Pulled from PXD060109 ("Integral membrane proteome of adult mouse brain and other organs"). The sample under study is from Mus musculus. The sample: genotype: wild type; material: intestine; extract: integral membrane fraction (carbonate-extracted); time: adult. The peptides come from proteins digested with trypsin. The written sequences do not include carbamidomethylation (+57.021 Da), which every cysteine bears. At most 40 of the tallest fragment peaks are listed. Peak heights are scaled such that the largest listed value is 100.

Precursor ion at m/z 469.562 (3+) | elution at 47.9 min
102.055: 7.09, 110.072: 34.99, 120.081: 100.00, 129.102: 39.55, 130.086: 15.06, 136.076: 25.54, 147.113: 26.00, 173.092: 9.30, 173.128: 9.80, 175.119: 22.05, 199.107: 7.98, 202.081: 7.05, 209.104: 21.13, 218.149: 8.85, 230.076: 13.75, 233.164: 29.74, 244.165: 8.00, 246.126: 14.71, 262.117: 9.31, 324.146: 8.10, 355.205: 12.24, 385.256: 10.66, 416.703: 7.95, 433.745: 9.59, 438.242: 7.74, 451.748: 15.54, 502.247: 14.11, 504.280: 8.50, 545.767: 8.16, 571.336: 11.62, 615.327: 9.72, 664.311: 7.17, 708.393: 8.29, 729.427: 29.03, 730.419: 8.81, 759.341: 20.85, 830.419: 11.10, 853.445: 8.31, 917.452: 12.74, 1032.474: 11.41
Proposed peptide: IFNDSTNIM[Oxidation]HAK [confident]
PTMs: oxidation on M9
Elemental formula: C60H95N17O20S
Calculated monoisotopic mass: 1405.6660 Da
Matched intensity: 58%
Backbone bonds with an ion: 8 of 11
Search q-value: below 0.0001
Neutral mass: 1405.664 Da
Order taken from the database: I1-N3, T6-N7
Assignments:
120.081  immonium F
129.102  y1-18
110.072  immonium H
233.164  a2
147.113  y1
209.104  internal HA
130.086  y1-17
502.247  y4
230.076  internal ND
917.452  y8
355.205  y3
1032.474  y9
830.419  y7
615.327  y5
262.117  internal FN
218.149  y2
202.081  internal ND-28